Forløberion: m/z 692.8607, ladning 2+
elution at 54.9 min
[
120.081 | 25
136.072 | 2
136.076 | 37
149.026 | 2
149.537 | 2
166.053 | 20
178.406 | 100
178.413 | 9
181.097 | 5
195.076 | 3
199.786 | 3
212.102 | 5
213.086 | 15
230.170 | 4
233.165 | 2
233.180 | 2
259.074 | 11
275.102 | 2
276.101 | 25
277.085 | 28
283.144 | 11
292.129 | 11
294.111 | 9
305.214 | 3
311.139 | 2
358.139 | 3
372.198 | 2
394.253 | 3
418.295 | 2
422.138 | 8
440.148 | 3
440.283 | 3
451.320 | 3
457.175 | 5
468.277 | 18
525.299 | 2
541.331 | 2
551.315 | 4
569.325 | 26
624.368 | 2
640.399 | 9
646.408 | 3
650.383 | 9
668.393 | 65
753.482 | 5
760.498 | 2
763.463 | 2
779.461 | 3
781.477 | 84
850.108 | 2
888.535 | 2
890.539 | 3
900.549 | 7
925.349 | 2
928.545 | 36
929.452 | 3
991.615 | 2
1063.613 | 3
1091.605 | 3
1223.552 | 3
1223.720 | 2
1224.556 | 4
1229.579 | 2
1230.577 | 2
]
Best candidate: (tmtpro)-YTVLFYQM(ox), probability 0.99
Calculated mass: 1383.7069 Da
Precursor error: -0.0 ppm
Bond coverage: 7 of 7
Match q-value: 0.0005
Species: Homo sapiens
Observed mass: 1383.707 Da
Termini: one end was not made by the enzyme
Order not fixed by the main ion series: none
Peaks accounted for:
mz,ion
120.081,imm F
136.076,imm Y
166.053,y1
276.101,y2-H2O
277.085,y2-NH3
283.144,int(FY-CO)
292.129,int(YQ)
294.111,y2
305.214,intact tag
311.139,int(FY)
440.148,y3-NH3
440.283,a1
457.175,y3
468.277,b1
541.331,a2
551.315,b2-H2O
569.325,b2
640.399,a3
650.383,b3-H2O
668.393,b3
753.482,a4
763.463,b4-H2O
781.477,b4
900.549,a5
928.545,b5
1063.613,a6
1091.605,b6

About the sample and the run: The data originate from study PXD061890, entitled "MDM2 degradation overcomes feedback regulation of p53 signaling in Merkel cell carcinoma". The analysed material came from Homo sapiens. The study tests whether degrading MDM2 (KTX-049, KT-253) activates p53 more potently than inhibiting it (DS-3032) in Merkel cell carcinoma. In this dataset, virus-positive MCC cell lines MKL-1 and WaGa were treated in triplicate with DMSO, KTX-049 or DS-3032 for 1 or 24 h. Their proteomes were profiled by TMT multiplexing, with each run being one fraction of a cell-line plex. For digestion, trypsin was used. The mass spectrometer used was Orbitrap Fusion Lumos, with HCD as the fragmentation method.